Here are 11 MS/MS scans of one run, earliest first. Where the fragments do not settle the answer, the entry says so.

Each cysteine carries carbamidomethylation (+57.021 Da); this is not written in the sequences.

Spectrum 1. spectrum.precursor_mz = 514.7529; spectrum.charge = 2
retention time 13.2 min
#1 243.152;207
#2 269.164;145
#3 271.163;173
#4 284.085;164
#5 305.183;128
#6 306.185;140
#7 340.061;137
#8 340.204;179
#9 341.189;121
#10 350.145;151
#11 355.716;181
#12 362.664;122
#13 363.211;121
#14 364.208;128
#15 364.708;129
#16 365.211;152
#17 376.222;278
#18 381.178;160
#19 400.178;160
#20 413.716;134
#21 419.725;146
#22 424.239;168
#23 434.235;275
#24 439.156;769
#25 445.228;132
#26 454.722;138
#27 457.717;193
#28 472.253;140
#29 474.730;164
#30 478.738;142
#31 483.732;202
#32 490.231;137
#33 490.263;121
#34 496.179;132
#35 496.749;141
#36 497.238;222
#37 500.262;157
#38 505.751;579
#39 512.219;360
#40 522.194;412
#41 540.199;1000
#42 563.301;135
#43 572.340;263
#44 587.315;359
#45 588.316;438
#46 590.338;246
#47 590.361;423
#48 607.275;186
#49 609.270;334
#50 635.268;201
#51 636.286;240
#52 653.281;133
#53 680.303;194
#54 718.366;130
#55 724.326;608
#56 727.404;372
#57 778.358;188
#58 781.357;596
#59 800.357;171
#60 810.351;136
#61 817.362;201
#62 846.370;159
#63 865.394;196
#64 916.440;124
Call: (fo)-GSEHTIAGTK
Chance of being right: 75%
Not ruled out: GS(fo)EHTIAGTK (5%); something else (20%)
The fragments leave the site open.
Fragment matches for the first candidate: 305.18 is y3, 376.22 is y4, 590.36 is y6, 727.40 is y7, 364.21 is y7++, 472.25 is y9++, 439.16 is b4, 540.20 is b5, 653.28 is b6, 724.33 is b7, 362.66 is b7++, 781.36 is b8, 572.34 is y6-H2O, 419.73 is y8-H2O++, 284.09 is b3-H2O, 522.19 is b5-H2O, 635.27 is b6-H2O, 505.75 is parent-H2O++

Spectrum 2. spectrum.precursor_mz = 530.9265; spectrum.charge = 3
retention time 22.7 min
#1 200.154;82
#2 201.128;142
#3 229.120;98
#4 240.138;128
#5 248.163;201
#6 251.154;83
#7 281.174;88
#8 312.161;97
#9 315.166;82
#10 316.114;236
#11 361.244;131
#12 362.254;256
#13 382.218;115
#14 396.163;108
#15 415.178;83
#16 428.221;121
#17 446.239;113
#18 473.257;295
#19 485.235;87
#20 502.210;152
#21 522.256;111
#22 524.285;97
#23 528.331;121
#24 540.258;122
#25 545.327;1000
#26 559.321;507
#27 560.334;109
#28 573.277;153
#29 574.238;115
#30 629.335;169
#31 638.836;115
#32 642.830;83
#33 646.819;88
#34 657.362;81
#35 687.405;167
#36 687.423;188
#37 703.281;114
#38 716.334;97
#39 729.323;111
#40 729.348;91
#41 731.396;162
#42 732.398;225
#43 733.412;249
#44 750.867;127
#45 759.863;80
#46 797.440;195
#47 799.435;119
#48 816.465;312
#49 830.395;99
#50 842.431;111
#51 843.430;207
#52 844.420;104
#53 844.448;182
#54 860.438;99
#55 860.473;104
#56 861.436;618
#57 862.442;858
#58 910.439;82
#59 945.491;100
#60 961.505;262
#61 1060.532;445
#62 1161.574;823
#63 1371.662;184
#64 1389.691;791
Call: AEDLTDEEKLNNAK isolated at M+1
Chance of being right: 99%
Chemical formula: C65H108N18O28 | Theoretical neutral mass: 1588.7580 Da
Fragment matches: 446.24 is y4, 559.32 is y5, 687.42 is y6, 816.47 is y7, 945.49 is y8, 473.26 is y8++, 1060.53 is y9, 1161.57 is y10, 1389.69 is y12, 759.86 is y13++, 316.11 is b3, 315.17 is y3-NH3, 799.44 is y7-NH3, 522.26 is y9-NH3++, 1371.66 is y12-H2O, 750.87 is y13-H2O++

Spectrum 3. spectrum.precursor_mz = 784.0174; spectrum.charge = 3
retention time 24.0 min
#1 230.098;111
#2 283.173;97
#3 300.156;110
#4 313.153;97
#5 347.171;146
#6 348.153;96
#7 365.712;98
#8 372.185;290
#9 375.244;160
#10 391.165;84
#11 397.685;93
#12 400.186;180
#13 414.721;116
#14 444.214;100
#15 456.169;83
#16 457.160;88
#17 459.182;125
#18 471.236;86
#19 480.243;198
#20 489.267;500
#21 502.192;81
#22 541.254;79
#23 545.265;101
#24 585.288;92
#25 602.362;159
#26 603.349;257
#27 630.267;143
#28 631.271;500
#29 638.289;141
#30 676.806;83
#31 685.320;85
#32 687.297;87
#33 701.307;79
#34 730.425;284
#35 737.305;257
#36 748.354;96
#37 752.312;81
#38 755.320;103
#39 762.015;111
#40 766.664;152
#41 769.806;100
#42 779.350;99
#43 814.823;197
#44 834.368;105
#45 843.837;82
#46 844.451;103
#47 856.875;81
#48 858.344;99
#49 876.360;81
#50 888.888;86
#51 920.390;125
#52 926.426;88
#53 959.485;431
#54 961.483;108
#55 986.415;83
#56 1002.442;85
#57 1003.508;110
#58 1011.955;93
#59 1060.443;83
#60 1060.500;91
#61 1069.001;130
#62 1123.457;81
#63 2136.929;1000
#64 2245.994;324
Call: no confident match

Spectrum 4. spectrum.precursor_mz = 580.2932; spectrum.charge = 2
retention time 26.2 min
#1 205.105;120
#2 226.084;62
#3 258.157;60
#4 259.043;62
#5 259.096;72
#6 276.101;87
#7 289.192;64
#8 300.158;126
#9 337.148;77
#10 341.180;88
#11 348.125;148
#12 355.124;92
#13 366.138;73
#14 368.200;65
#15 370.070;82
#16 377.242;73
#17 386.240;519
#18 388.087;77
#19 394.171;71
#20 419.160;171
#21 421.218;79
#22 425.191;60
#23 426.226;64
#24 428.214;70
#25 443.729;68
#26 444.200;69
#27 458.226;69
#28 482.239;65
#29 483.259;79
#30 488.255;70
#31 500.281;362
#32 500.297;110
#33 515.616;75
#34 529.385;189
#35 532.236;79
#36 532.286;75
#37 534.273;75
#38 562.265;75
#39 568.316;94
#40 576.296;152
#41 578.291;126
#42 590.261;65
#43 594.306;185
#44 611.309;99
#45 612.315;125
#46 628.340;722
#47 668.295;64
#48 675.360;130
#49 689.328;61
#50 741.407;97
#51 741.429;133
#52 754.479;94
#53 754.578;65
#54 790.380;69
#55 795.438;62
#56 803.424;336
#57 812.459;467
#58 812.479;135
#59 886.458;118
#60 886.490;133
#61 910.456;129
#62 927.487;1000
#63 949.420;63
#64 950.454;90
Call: (fo)-TM(ox)AALQNPAAK
Chance of being right: 90%
Chemical formula: C48H82N14O17S | Theoretical neutral mass: 1158.5703 Da
Fragment matches: 289.19 is y3, 386.24 is y4, 500.28 is y5, 628.34 is y6, 741.43 is y7, 812.46 is y8, 348.13 is b3, 419.16 is b4, 532.24 is b5, 483.26 is y5-NH3, 611.31 is y6-NH3, 795.44 is y8-NH3

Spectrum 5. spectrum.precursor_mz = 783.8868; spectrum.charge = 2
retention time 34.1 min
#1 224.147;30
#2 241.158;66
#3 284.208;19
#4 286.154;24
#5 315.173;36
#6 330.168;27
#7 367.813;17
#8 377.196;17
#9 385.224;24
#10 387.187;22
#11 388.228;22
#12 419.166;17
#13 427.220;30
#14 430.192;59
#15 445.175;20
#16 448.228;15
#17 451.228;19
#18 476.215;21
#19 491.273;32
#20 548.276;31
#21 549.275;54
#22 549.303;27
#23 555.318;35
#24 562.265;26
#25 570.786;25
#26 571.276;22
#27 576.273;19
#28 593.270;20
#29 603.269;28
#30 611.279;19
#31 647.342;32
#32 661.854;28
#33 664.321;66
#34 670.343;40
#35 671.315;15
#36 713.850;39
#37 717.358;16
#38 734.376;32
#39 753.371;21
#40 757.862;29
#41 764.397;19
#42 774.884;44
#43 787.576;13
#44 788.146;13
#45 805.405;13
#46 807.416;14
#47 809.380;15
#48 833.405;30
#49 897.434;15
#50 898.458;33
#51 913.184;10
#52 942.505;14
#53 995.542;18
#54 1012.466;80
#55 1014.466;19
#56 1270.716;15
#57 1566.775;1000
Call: (fo)-IVADKDYSVTANSR
Chance of being right: 80%
Not ruled out: something else (20%)
Fragment matches: 548.28 is y5, 647.34 is y6, 734.38 is y7, 897.43 is y8, 1012.47 is y9, 570.79 is y10++, 241.16 is b2, 427.22 is b4, 555.32 is b5, 670.34 is b6, 833.41 is b7, 717.36 is y7-NH3, 562.27 is y10-NH3++, 805.41 is a7, 774.88 is parent-H2O++, 1566.78 is parent, 430.19 is int(ADKD)

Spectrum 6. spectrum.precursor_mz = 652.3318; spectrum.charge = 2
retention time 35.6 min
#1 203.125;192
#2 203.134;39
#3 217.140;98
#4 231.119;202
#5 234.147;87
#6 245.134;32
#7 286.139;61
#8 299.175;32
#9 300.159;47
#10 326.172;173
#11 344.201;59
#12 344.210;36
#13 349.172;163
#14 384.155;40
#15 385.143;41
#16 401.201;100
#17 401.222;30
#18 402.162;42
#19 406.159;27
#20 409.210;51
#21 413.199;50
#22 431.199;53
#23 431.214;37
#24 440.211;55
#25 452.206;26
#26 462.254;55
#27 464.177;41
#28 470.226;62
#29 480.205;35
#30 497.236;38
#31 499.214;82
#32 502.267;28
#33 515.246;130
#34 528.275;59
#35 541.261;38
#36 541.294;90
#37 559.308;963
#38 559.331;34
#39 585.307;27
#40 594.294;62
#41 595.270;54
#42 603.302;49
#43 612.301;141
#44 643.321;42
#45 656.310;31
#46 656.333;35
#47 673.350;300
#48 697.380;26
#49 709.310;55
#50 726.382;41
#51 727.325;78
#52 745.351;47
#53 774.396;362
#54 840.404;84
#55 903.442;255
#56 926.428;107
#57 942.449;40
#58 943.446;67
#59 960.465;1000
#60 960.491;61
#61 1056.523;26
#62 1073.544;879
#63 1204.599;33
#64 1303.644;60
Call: VMLGETNPIDSK
Chance of being right: 99%
Chemical formula: C55H94N14O20S | Theoretical neutral mass: 1302.6490 Da
Fragment matches: 234.15 is y2, 349.17 is y3, 462.25 is y4, 559.31 is y5, 673.35 is y6, 774.40 is y7, 903.44 is y8, 960.47 is y9, 1073.54 is y10, 1204.60 is y11, 231.12 is b2, 344.20 is b3, 401.22 is b4, 745.35 is b7, 541.29 is y5-H2O, 656.33 is y6-NH3, 942.45 is y9-H2O, 943.45 is y9-NH3, 1056.52 is y10-NH3, 528.28 is y10-H2O++, 594.29 is y11-NH3++, 643.32 is parent-H2O++, 245.13 is int(ML), 326.17 is int(PID), 401.20 is int(LGET), 402.16 is int(GETN), 431.20 is int(MLGE), 440.21 is int(NPID)

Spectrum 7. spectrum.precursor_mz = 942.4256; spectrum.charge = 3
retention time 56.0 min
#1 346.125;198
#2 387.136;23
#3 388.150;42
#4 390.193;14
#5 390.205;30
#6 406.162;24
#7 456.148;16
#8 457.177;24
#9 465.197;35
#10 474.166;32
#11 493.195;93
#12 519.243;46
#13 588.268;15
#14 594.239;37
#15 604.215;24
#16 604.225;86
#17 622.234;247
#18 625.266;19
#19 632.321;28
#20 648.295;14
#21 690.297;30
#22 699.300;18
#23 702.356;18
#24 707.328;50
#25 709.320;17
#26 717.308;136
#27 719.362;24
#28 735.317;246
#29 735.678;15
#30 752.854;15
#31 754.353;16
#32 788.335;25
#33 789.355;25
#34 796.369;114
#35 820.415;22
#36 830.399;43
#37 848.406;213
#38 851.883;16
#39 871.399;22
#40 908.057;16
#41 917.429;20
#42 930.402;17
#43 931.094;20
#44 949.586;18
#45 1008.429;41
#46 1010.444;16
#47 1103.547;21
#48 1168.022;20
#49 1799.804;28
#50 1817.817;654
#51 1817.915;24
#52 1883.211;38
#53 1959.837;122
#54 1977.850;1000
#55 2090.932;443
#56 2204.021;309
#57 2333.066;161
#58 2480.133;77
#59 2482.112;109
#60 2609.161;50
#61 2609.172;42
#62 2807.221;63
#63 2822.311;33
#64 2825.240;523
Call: none found

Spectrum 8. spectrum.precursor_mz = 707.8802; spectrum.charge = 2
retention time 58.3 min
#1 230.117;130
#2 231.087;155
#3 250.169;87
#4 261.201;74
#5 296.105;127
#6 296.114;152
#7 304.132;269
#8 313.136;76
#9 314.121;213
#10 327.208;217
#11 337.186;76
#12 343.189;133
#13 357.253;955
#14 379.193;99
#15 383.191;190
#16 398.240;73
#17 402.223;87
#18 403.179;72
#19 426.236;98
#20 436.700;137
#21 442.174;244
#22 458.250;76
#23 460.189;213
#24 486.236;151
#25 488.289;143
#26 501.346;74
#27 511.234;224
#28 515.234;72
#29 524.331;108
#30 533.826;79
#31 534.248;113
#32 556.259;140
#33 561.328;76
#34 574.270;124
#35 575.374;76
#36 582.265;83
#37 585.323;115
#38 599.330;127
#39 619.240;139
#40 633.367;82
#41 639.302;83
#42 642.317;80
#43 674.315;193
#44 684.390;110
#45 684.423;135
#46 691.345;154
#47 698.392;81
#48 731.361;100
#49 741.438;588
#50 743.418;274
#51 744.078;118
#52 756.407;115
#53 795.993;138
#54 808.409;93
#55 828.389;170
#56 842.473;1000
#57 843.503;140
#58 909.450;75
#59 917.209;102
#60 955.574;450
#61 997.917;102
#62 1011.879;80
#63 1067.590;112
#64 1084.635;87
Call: (fo)-MATQLTGPVMPIK
Chance of being right: 80%
Not ruled out: something else (20%)
Fragment matches: 357.25 is y3, 488.29 is y4, 684.42 is y6, 741.44 is y7, 842.47 is y8, 955.57 is y9, 460.19 is b4, 674.32 is b6, 828.39 is b8, 314.12 is b3-H2O, 442.17 is b4-H2O, 909.45 is b9-H2O, 304.13 is a3, 230.12 is int(TQ)

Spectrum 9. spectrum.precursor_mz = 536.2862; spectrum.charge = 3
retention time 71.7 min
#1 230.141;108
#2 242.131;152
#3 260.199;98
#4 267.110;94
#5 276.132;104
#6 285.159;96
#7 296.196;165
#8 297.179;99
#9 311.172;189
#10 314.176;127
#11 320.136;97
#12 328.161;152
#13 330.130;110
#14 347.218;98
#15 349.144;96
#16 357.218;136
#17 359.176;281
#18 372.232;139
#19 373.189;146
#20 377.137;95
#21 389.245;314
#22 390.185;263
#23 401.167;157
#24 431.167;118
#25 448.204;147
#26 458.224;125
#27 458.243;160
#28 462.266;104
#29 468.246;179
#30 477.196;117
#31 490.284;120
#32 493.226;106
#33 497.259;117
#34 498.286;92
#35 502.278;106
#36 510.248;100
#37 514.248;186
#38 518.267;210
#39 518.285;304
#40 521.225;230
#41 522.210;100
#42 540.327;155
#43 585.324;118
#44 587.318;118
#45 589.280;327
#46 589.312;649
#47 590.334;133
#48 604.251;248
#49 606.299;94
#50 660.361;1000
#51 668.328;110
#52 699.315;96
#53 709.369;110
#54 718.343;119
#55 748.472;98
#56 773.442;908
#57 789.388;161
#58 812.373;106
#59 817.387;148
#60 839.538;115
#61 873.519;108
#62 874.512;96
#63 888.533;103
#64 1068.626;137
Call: AGFNMLTVLAAEE(me)VK
Chance of being right: 45%
Not ruled out: AGFNMLTVLAAE(me)EVK (20%); AGFNMLTVLAAEEVK(me) (15%); something else (20%)
The fragments leave the site open.
Fragment matches for the first candidate: 389.25 is y3, 518.29 is y4, 589.31 is y5, 660.36 is y6, 773.44 is y7, 276.13 is b3, 390.19 is b4, 521.23 is b5, 1068.63 is y10-H2O, 817.39 is b8-NH3, 493.23 is a5, 359.18 is int(NML)

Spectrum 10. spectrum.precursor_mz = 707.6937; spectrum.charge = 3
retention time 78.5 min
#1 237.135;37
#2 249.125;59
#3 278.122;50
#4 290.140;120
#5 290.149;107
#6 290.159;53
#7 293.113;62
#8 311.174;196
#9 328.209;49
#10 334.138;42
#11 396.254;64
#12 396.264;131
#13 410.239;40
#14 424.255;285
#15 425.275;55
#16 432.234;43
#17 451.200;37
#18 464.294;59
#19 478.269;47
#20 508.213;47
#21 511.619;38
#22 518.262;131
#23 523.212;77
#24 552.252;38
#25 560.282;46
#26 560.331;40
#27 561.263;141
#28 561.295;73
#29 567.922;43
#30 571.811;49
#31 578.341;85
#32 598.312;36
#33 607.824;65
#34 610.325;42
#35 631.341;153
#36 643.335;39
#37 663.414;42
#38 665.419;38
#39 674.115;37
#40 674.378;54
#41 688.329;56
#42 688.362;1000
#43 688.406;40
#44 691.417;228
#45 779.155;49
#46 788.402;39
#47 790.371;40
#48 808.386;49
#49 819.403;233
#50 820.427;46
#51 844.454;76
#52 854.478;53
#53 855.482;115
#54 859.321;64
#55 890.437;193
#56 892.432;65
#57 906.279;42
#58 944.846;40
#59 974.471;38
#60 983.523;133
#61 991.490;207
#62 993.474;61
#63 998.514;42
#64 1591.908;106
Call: PVNLPGIYEFTAMGLLDDR
Chance of being right: 99%
Chemical formula: C96H149N23O29S | Theoretical neutral mass: 2120.0612 Da
Fragment matches: 290.15 is y2, 518.26 is y4, 631.34 is y5, 688.36 is y6, 819.40 is y7, 890.44 is y8, 991.49 is y9, 311.17 is b3, 424.26 is b4, 691.42 is b7, 854.48 is b8, 983.52 is b9, 974.47 is y9-NH3, 561.26 is y10-NH3++, 561.30 is b6-NH3, 674.38 is b7-NH3, 396.26 is a4, 249.13 is int(FT), 293.11 is int(YE), 451.20 is int(FTAM)

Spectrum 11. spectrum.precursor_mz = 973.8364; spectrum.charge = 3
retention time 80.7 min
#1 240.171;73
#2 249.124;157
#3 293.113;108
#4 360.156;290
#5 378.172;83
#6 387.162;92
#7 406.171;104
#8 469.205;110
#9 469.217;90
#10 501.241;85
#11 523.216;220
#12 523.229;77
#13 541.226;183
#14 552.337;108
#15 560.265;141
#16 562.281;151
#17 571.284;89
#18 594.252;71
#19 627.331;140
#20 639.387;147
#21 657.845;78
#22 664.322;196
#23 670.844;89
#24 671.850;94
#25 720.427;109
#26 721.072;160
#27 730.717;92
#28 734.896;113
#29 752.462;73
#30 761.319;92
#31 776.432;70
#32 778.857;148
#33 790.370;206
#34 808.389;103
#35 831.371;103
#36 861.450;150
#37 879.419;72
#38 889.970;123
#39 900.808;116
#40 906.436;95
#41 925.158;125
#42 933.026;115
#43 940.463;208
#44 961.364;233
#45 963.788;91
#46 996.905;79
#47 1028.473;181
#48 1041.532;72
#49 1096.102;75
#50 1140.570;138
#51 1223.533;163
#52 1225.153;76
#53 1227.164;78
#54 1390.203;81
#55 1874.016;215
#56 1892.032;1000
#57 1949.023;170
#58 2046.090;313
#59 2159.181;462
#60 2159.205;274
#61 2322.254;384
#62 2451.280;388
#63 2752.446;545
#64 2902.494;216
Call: HSLYYIYTALSRPVNLPGIYEFTAM
Chance of being right: 85%
Not ruled out: something else (15%)
Chemical formula: C138H203N31O37S | Theoretical neutral mass: 2918.4677 Da
Fragment matches: 469.22 is y4, 761.32 is y6, 1028.47 is y9, 861.45 is y22+++, 501.24 is b4, 664.32 is b5, 940.46 is b7, 734.90 is b12++, 889.97 is b15++, 1892.03 is b16, 2046.09 is b18, 2159.18 is b19, 2322.25 is b20, 2451.28 is b21, 1874.02 is b16-H2O, 2752.45 is b24-H2O, 249.12 is int(FT), 293.11 is int(YE)

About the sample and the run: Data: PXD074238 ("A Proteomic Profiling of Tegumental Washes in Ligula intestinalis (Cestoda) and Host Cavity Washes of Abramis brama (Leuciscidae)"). Experimental condition: extract: PBS wash with protease inhibitors. Proteolytic enzyme: trypsin. Acquired on timsTOF Pro.